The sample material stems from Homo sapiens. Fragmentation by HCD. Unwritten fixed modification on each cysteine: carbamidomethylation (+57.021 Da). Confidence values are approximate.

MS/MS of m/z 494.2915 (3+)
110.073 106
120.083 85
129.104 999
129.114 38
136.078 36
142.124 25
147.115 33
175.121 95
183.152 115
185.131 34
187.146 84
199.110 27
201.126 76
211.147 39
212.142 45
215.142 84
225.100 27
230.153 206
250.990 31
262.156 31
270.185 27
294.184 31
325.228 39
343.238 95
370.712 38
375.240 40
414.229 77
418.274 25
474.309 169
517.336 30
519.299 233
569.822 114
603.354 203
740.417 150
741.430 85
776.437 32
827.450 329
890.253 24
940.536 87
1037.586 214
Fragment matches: 175.121 y1 | 262.156 y2 | 375.240 y3 | 474.309 y4 | 603.354 y5 | 740.417 y6 | 370.712 y6++ | 827.450 y7 | 414.229 y7++ | 940.536 y8 | 1037.586 y9 | 519.299 y9++ | 569.822 y10++ | 230.153 b2 | 343.238 b3 | 212.142 b2-H2O | 325.228 b3-H2O | 183.152 int(PL-CO) | 187.146 int(LT-CO) | 199.110 int(TP) | 201.126 int(LS) | 211.147 int(PL) | 215.142 int(LT) | 225.100 int(SH) | 110.073 Imm-H | 129.114 Imm-R
Best match: TKLTPLSHEVISR
Probability correct: 0.99
Calculated mass: 1479.8409 Da
Mass error: +7.9 ppm
Share of listed intensity explained: 65%
Bond coverage: 11 of 12
Stretches of unproven order: T1-K2